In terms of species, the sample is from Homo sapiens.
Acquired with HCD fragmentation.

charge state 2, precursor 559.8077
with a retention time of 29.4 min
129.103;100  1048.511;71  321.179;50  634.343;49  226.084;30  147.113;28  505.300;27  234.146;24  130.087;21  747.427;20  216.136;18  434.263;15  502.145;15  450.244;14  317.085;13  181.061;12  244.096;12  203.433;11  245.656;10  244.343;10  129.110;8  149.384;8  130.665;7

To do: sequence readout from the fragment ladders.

The precursor ion at m/z 559.8077 carries charge 2+, so its neutral mass is 1117.601 Da.

y series (read from the C-terminus; start 19.018, water plus a proton):
y1 147.113: +128.095 = K
y2 234.146: +87.033 = S
y3 321.179: +87.033 = S
y4 434.263: +113.084 = L/I
y5 505.300: +71.037 = A
y6 634.343: +129.043 = E
y7 747.427: +113.084 = L/I
Subtract the last y ion from the whole peptide (MH+): 371.18 = residues not identified by this step

These singly charged ions give only part of the sequence: [371.18]LEALSSK. L = Leu or Ile.

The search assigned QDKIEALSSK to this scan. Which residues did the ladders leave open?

The gap of 371.18 is QDK, calculated 371.180.
Total: 1117.598 Da calculated, 1117.601 Da from the precursor.

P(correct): 99%
Fragment annotation: 147.113 is y1 | 234.146 is y2 | 321.179 is y3 | 434.263 is y4 | 505.300 is y5 | 634.343 is y6 | 747.427 is y7 | 244.096 is b2 | 129.103 is y1-H2O | 130.087 is y1-NH3 | 216.136 is y2-H2O | 226.084 is b2-H2O